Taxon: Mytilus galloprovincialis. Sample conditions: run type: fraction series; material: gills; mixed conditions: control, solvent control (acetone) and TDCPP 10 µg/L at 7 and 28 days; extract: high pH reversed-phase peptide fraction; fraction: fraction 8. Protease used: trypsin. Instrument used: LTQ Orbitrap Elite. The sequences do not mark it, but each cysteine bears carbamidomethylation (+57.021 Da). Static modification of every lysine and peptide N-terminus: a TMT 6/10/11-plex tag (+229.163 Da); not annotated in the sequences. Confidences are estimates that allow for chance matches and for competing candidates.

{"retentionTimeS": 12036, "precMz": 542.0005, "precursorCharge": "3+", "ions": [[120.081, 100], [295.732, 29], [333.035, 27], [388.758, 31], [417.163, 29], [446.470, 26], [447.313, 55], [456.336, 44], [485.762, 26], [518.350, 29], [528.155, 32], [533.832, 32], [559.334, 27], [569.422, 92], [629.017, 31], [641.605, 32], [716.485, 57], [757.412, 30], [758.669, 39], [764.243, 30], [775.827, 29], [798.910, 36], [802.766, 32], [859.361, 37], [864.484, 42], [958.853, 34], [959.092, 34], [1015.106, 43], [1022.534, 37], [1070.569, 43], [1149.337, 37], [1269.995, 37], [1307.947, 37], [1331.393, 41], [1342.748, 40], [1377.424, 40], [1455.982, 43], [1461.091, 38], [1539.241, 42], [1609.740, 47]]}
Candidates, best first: {"LILFFENAAK": "99%"}
PTMs: only the fixed ones; Theoretical neutral mass: 1622.9802 Da; Mass error: -0.3 ppm; Share of listed intensity explained: 24%; Cleavages seen: 5 of 9; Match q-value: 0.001; From protein: Allograft inflammatory factor-1 (A0A0C5PIV4); Taxon: Mytilus galloprovincialis; Observed mass: 1622.980 Da
Assigned peaks:
- y2+, 447.313
- y3+, 518.350
- b2+, 456.336
- b3+, 569.422
- b4+, 716.485
- immonium F, 120.081